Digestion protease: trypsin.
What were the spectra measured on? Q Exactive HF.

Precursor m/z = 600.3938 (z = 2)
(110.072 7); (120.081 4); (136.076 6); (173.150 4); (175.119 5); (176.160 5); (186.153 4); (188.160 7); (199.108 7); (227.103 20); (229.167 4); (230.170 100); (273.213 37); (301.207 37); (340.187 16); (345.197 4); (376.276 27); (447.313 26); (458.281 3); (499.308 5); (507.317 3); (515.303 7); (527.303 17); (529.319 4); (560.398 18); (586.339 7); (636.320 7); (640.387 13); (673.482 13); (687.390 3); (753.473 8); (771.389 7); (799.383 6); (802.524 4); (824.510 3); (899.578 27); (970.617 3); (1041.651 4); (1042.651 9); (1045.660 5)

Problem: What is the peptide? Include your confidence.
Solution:
#1 [+229.1629]-APELLAK[+229.1629] (secure, 99%)

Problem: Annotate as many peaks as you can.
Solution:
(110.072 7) [unassigned]; (120.081 4) [unassigned]; (136.076 6) [unassigned]; (173.150 4) [unassigned]; (175.119 5) [unassigned]; (176.160 5) [unassigned]; (186.153 4) [unassigned]; (188.160 7) [unassigned]; (199.108 7) [internal PE-CO]; (227.103 20) [internal PE]; (229.167 4) [unassigned]; (230.170 100) [cleaved tag]; (273.213 37) [a1]; (301.207 37) [b1]; (340.187 16) [internal PEL]; (345.197 4) [unassigned]; (376.276 27) [y1]; (447.313 26) [y2]; (458.281 3) [unassigned]; (499.308 5) [a3]; (507.317 3) [unassigned]; (515.303 7) [unassigned]; (527.303 17) [b3]; (529.319 4) [unassigned]; (560.398 18) [y3]; (586.339 7) [unassigned]; (636.320 7) [unassigned]; (640.387 13) [b4]; (673.482 13) [y4]; (687.390 3) [unassigned]; (753.473 8) [b5]; (771.389 7) [unassigned]; (799.383 6) [unassigned]; (802.524 4) [y5]; (824.510 3) [b6]; (899.578 27) [y6]; (970.617 3) [unassigned]; (1041.651 4) [unassigned]; (1042.651 9) [unassigned]; (1045.660 5) [unassigned]